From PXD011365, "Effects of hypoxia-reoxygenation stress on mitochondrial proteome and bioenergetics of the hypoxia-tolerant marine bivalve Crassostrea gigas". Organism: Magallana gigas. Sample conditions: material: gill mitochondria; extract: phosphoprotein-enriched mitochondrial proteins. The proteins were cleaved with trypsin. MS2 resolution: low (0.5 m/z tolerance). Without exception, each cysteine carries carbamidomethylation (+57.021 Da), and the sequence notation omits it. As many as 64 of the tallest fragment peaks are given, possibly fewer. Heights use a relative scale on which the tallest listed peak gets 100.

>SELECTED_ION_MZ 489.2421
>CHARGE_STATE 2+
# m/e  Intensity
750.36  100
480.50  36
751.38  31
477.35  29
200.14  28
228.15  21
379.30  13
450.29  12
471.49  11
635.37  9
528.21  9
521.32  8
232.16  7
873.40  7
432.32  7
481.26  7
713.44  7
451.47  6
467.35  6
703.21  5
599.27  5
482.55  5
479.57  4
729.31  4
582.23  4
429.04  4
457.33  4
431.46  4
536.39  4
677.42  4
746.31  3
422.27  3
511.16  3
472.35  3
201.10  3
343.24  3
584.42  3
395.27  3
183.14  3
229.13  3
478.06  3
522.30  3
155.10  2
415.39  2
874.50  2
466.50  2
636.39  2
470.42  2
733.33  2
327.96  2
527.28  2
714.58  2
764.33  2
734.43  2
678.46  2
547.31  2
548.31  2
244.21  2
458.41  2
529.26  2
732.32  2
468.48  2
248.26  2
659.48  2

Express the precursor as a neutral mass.
By the relation M = (m/z − 1.00728) × 2, M is 976.470 Da.

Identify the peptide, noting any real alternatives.
NIDNAAFGR
Posterior probability: 99%

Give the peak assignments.
* 750.36 = y7
* 480.50 = prec-H2O^2
* 751.38 = y7 isotope
* 200.14 = a2
* 228.15 = b2
* 379.30 = y3
* 450.29 = y4
* 635.37 = y6
* 528.21 = b5
* 521.32 = y5
* 232.16 = y2
* 599.27 = b6
* 729.31 = b7-NH3
* 582.23 = b6-NH3
* 457.33 = b4
* 746.31 = b7
* 511.16 = b5-NH3
* 343.24 = b3
* 522.30 = y5 isotope
* 636.39 = y6 isotope
* 733.33 = y7-NH3
* 529.26 = b5 isotope
* 732.32 = y7-H2O

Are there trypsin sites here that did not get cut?
No, none.

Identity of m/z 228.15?
For m/z 228.15, the assignment is b2: the first 2 residues (NI), charge 1+.

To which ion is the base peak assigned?
The peak at m/z 750.36 is y7: the last 7 residues (DNAAFGR), charge 1+.

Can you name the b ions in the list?
b2, b3, b4, b5, b6 and b7.